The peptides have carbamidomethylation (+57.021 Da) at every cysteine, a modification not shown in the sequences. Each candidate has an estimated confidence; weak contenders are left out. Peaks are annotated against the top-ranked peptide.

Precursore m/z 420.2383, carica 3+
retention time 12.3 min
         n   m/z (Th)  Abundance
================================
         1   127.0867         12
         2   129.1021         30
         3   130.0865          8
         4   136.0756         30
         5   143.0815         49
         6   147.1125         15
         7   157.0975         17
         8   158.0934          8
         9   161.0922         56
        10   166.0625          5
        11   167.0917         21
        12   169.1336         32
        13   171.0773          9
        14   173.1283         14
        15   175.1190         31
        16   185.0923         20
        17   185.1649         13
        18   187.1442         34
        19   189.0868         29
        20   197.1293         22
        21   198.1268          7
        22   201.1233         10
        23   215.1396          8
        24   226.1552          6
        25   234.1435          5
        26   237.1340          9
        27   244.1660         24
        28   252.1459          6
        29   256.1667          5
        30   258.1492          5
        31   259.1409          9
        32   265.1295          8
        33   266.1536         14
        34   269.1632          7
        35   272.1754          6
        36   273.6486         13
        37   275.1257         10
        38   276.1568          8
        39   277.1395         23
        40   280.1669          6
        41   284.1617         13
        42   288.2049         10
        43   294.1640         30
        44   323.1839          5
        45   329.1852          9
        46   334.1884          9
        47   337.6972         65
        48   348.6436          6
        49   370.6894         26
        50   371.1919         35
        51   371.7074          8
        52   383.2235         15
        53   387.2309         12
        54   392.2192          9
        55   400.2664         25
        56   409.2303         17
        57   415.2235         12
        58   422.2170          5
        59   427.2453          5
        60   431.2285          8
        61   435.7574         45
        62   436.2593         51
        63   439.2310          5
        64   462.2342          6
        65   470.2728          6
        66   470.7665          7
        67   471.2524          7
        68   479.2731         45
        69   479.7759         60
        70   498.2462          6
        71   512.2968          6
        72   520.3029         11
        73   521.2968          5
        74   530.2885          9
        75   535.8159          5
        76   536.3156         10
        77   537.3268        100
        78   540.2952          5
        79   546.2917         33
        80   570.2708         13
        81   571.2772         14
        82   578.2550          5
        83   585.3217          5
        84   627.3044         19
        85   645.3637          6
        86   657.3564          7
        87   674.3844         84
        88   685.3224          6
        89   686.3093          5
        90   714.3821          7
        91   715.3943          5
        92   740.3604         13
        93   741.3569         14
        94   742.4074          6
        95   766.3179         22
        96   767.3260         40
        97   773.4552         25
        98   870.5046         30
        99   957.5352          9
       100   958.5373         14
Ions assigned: 147.1125 is y1, 244.1660 is y2, 400.2664 is y3, 537.3268 is y4, 269.1632 is y4++, 674.3844 is y5, 337.6972 is y5++, 773.4552 is y6, 387.2309 is y6++, 870.5046 is y7, 435.7574 is y7++, 957.5352 is y8, 479.2731 is y8++, 535.8159 is y9++, 189.0868 is b2, 585.3217 is b6, 129.1021 is y1-H2O, 130.0865 is y1-NH3, 226.1552 is y2-H2O, 520.3029 is y4-NH3, 657.3564 is y5-NH3, 329.1852 is y5-NH3++, 427.2453 is y7-NH3++, 470.2728 is y8-H2O++, 171.0773 is b2-H2O, 284.1617 is b3-H2O, 371.1919 is b4-H2O, 161.0922 is a2, 334.1884 is int PVH, 431.2285 is int HHR, 436.2593 is y7++ isotope
Top hit: STISPVHHRPK 99%
Modifications: none
Elemental formula: C55H91N19O15
Theoretical neutral mass: 1257.6942 Da
Share of listed intensity explained: 45%
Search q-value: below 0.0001
Species: Mus musculus

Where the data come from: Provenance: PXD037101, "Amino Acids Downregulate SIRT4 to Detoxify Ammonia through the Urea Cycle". The sample derives from Mus musculus. The sample: material: liver; extract: carbamyl-lysine peptide immunoenrichment. Proteolytic enzyme: trypsin. The mass spectrometer used was Orbitrap Fusion Lumos, with HCD as the fragmentation method.